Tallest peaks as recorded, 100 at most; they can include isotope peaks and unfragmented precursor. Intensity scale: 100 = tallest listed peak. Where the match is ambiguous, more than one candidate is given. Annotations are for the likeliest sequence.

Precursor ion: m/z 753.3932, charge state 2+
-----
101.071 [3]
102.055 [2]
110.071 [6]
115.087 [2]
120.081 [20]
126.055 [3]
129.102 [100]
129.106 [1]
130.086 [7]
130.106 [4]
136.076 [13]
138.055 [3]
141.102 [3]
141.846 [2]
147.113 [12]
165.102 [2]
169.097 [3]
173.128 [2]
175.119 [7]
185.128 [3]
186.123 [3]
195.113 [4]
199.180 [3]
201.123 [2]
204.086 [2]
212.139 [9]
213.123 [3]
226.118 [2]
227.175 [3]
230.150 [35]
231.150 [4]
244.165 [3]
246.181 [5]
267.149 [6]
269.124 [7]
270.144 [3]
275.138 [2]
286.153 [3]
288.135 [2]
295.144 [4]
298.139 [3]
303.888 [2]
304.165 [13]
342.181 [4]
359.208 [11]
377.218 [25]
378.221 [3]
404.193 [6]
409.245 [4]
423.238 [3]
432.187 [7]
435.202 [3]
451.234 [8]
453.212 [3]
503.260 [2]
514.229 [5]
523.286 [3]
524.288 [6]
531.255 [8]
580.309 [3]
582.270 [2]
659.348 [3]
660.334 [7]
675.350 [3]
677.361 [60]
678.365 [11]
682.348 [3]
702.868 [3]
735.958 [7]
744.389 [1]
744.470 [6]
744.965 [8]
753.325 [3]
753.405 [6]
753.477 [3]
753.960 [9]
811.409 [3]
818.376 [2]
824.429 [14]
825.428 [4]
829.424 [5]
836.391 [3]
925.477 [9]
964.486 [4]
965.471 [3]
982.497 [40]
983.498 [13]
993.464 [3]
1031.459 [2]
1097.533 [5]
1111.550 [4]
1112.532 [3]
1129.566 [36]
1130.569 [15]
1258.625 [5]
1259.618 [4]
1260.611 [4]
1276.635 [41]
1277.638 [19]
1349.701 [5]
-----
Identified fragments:
147.113 → y1 +K
246.181 → y2 +V
409.245 → y3 +Y
523.286 → y4 +N
580.309 → y5 +G
677.361 → y6 +P
824.429 → y7 +F
925.477 → y8 +T
982.497 → y9 +G
1129.566 → y10 +F
1276.635 → y11 +F
702.868 → y12++ +K
230.150 → b2 +TK
377.218 → b3 +F
524.288 → b4 +F
682.348 → b6 +GT
829.424 → b7 +F
1097.533 → b10 +PGN
129.102 → y1-H2O
130.086 → y1-NH3
660.334 → y6-NH3
964.486 → y9-H2O
1111.550 → y10-H2O
1112.532 → y10-NH3
1258.625 → y11-H2O
212.139 → b2-H2O
213.123 → b2-NH3
359.208 → b3-H2O
811.409 → b7-H2O
744.389 → precursor-H2O++
267.149 → int(FF-CO)
269.124 → int(PGN)
295.144 → int(FF)
423.238 → int(KFF)
432.187 → int(PGNY)
453.212 → int(FFGT)
531.255 → int(PGNYV)
120.081 → imm. F
136.076 → imm. Y
130.106 → y1-H2O isotope
378.221 → b3 isotope
678.365 → y6 isotope
825.428 → y7 isotope
983.498 → y9 isotope
1130.569 → y10 isotope
1259.618 → y11-H2O isotope
1260.611 → y11-H2O 2nd isotope
1277.638 → y11 isotope
Leading candidate: TKFFGTFPGNYVK
Confidence in the match: very high
Alternatives: none found
Modifications: none
Intensity explained: 76%
Order not shown by the fragments: none

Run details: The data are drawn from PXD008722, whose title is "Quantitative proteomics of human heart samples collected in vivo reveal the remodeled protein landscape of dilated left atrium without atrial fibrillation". Origin (species): Homo sapiens. Sample conditions: material: right atrium biopsy; clinical group: mitral valve regurgitation; fraction: 7. Peptides were generated by digestion with trypsin. The measurements used Q Exactive as the mass spectrometer and HCD for fragmentation.